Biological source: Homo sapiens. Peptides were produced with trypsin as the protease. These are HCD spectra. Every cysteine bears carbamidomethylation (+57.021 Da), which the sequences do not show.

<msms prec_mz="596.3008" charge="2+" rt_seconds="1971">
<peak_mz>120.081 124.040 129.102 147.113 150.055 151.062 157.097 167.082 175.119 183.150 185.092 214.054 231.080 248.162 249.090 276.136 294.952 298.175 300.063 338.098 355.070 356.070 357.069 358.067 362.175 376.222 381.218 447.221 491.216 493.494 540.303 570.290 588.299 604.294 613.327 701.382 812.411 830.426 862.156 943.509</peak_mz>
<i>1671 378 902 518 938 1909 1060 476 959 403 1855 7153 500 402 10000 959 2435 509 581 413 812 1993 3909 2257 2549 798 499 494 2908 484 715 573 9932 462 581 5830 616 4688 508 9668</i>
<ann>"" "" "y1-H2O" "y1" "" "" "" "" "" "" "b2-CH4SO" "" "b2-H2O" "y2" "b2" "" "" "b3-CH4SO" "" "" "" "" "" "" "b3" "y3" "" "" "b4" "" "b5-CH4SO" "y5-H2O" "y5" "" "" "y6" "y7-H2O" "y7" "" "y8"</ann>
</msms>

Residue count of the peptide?
Residue count: 10.

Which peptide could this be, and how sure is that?
TM[+15.9949]LELPDQTK
Confidence in the match: 99%

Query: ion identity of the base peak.
The signal at m/z 249.090 corresponds to b2, namely the first 2 residues (TM), charge 1+.